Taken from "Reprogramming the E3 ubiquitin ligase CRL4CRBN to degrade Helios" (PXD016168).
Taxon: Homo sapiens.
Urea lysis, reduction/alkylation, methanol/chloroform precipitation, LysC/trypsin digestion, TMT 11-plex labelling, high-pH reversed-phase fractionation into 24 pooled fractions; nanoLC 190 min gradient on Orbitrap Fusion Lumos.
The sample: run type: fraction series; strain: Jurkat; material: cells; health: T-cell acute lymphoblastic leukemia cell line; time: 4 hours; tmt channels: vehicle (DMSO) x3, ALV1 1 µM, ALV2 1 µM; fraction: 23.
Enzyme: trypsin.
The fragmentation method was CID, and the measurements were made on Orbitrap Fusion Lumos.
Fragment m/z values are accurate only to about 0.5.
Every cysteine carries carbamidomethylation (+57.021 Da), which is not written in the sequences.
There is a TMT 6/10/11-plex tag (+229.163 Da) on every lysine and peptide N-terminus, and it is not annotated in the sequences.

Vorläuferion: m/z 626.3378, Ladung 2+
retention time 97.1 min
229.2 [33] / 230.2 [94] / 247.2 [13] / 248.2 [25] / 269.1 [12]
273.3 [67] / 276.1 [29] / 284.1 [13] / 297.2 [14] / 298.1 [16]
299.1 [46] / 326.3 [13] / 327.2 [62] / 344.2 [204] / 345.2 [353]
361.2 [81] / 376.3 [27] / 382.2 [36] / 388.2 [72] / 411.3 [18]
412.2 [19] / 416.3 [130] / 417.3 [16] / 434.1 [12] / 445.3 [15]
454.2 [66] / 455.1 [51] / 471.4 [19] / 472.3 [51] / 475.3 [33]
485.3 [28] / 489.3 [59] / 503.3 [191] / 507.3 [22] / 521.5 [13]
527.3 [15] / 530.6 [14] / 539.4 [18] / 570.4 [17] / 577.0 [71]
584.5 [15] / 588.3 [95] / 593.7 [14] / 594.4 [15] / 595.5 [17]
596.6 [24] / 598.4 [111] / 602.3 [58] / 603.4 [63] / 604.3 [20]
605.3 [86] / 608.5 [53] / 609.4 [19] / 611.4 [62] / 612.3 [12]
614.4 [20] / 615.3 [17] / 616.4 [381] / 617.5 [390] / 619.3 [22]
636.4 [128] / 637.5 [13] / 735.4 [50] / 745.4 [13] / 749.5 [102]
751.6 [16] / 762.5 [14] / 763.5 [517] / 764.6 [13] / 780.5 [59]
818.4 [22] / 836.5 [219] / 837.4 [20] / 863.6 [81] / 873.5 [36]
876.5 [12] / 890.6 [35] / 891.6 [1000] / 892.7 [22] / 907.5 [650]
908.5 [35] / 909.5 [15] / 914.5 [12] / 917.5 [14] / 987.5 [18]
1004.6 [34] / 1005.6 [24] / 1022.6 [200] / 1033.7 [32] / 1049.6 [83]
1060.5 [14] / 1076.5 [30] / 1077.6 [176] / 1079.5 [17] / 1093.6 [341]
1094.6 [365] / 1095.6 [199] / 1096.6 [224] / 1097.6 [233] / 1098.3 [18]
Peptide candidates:
* DASIFQWR | 99%
Elemental formula: C55[13C]4H87N14[15N]O15
Mass error: -0.0 ppm
Backbone bonds with an ion: 7 of 7
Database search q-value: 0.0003
Protein match: Echinoderm microtubule-associated protein-like 3 (EML3, Q32P44)
Species: Homo sapiens
Peak annotations: 344.2 = y2-NH3, 345.2 = b1, 361.2 = y2, 388.2 = a2, 416.3 = b2, 417.3 = b2 isotope, 472.3 = y3-NH3, 475.3 = a3, 485.3 = b3-H2O, 489.3 = y3, 503.3 = b3, 598.4 = b4-H2O, 616.4 = b4, 617.5 = precursor-H2O^2, 619.3 = y4-NH3, 636.4 = y4, 637.5 = y4 isotope, 749.5 = y5, 763.5 = b5, 764.6 = b5 isotope, 836.5 = y6, 837.4 = y6 isotope, 863.6 = a6, 873.5 = b6-H2O, 891.6 = b6, 892.7 = b6 isotope, 907.5 = y7, 908.5 = y7 isotope, 1049.6 = a7, 1077.6 = b7